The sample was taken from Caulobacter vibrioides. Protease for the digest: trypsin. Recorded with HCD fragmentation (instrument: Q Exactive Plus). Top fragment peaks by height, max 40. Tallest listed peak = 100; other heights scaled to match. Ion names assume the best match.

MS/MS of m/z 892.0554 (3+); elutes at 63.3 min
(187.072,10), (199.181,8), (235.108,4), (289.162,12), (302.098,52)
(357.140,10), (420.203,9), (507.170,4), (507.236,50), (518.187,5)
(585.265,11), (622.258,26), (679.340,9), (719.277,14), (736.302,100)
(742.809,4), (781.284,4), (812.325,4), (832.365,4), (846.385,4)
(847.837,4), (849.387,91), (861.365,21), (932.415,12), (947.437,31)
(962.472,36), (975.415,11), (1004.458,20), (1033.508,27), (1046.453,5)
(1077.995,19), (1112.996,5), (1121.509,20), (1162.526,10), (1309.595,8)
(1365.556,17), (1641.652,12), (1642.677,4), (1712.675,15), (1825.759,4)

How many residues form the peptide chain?
It contains 24 residues.

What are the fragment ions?
289.162	y(3) +GGR
420.203	y(4) +M
507.236	y(5) +S
622.258	y(6) +D
736.302	y(7) +N
849.387	y(8) +L
962.472	y(9) +L
1033.508	y(10) +A
1309.595	y(12) +FE
947.437	y(17)^2+
1004.458	y(18)^2+ +N
1077.995	y(19)^2+ +F
1121.509	y(20)^2+ +S
187.072	b(2) +AD
302.098	b(3) +D
781.284	b(7)
1365.556	b(12)
1641.652	b(14) +FE
1712.675	b(15) +A
1825.759	b(16) +L
719.277	y(7)-17
832.365	y(8)-17
1112.996	y(20)-17^2+
812.325	b(14)-18^2+
847.837	b(15)-18^2+
235.108	int. SF
507.170	int. DDFE
585.265	int. PTRDD

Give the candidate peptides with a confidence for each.
ADDMSFNPTRDDFEALLNDSMGGR
Confidence in the match: 0.99

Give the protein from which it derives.
30S ribosomal protein S1 (CCNA_03702, A0A0H3CCW5), residues 2 to 25.

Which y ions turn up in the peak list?
y3, y4, y5, y6, y7, y8, y9, y10, y12, y17, y18, y19 and y20.